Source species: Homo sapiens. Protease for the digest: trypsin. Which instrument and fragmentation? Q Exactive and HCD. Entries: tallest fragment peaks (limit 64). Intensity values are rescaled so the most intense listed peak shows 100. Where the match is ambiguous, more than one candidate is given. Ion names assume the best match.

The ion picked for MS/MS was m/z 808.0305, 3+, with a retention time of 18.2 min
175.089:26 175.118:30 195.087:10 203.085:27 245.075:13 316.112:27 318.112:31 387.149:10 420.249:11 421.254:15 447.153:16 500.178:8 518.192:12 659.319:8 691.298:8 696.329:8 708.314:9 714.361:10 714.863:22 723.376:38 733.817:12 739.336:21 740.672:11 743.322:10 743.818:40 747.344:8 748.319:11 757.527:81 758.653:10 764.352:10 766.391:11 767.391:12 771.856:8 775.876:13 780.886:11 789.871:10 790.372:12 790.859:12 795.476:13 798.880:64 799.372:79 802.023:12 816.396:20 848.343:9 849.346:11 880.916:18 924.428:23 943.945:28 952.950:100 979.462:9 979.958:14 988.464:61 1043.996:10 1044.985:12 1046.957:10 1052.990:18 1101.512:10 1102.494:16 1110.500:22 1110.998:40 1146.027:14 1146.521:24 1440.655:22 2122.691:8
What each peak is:
m/z 723.376: y13^2
m/z 780.886: y14^2
m/z 816.396: y15^2
m/z 880.916: y16^2
m/z 924.428: y17^2
m/z 952.950: y18^2
m/z 988.464: y19^2
m/z 1052.990: y20^2
m/z 1110.500: y21^2
m/z 740.672: y21^3
m/z 1146.027: y22^2
m/z 764.352: y22^3
m/z 203.085: b2
m/z 318.112: b3
m/z 447.153: b4
m/z 518.192: b5
m/z 714.361: y13-18^2
m/z 714.863: y13-17^2
m/z 943.945: y18-18^2
m/z 979.462: y19-18^2
m/z 979.958: y19-17^2
m/z 1043.996: y20-18^2
m/z 1101.512: y21-18^2
m/z 500.178: b5-18
m/z 175.089: a2
m/z 802.023: p-18^3
m/z 195.087: GH internal
m/z 245.075: DE internal
m/z 316.112: ADE internal
m/z 387.149: ADEA internal
m/z 1110.998: y21^2 iso1
m/z 1146.521: y22^2 iso1
Candidates:
1. MADEAGSEADHEGTHSTKRGHAK (90%)
Theoretical neutral mass: 2421.0727 Da | Precursor mass error: -1.3 ppm | Bonds covered: 10 of 22 | Protein's organism: Homo sapiens | Neutral mass: 2421.070 Da | Order not shown by the fragments: H11-K23